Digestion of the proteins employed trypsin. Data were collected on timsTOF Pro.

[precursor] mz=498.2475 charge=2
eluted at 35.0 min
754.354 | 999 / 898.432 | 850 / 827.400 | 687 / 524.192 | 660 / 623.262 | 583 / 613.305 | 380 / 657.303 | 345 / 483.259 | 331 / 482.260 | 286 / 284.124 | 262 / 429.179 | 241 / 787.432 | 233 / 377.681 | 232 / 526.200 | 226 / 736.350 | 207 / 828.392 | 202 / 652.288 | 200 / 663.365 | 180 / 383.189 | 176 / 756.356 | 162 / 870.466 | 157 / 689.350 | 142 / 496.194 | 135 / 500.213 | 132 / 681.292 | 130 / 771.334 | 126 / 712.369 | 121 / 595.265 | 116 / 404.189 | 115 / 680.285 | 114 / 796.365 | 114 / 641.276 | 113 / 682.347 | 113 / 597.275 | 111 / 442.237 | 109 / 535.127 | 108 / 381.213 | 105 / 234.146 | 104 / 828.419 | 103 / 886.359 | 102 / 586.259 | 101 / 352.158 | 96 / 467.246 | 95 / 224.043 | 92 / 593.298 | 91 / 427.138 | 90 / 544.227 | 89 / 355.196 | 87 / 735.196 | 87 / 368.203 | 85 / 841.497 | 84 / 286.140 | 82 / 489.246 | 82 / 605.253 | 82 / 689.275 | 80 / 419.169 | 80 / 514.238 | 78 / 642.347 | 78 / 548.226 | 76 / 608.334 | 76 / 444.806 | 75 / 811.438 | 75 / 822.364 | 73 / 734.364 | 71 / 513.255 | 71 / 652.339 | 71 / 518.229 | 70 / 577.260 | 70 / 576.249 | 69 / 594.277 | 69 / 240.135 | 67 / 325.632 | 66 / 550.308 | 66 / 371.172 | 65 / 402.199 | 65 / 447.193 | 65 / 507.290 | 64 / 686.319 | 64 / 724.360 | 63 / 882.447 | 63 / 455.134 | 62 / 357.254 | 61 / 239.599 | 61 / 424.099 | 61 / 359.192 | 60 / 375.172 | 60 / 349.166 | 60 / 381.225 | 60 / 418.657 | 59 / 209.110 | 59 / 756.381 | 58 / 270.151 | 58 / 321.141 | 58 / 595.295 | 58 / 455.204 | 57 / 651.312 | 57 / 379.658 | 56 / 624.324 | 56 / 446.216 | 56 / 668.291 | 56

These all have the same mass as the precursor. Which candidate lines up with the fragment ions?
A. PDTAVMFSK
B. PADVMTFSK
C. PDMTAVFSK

B
b and y ions that find a matching peak: 4 for A, 10 for B and 3 for C.

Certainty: secure, 99%
Matched peaks: 234.146 = y2, 284.124 = b3, 286.140 = int ADV, 355.196 = a4, 381.213 = y3, 383.189 = b4, 447.193 = int DVMT, 482.260 = y4, 489.246 = prec-H2O^2+, 514.238 = b5, 595.295 = y5-H2O, 597.275 = b6-H2O, 613.305 = y5, 712.369 = y6, 827.400 = y7, 898.432 = y8